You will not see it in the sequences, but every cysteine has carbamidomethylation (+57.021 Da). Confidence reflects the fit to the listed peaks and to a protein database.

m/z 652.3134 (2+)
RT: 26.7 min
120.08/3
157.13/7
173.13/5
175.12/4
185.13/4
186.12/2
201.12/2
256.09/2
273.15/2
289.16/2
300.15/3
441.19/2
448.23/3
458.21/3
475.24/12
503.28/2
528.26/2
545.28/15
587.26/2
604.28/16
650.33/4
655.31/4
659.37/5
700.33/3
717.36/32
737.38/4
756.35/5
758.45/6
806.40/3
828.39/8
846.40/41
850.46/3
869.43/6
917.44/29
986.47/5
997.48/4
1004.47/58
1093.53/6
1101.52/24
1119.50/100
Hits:
* ALDSAELEWNR [confident, 99%]
Formula: C56H86N16O20; Calculated mass: 1302.6204 Da; Bond coverage: 9 of 10
Explained peaks: {"y(9)": 1119.50, "y(8)": 1004.47, "y(6)": 846.40, "y(5)": 717.36, "y(7)": 917.44, "y(4)": 604.28, "y(3)": 475.24, "y(6)-H2O": 828.39, "a(2)": 157.13, "y(8)-H2O": 986.47, "y(1)": 175.12, "b(2)": 185.13, "y(3)-NH3": 458.21, "b(3)": 300.15, "b(6)": 587.26, "y(2)": 289.16}

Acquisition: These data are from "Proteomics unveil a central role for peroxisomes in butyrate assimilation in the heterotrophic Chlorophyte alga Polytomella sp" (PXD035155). Sample: Polytomella sp. SAG 198.80. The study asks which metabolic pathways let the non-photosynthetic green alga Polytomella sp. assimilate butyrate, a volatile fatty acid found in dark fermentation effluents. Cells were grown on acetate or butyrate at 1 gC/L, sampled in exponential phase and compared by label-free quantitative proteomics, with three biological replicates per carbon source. Sample conditions: strain: SAG 198.80; material: cells; medium: HAP medium with acetate (1 gC/L); time: exponential growth phase. Peptides were generated by digestion with trypsin. Mass spectrometer used: Q Exactive HF.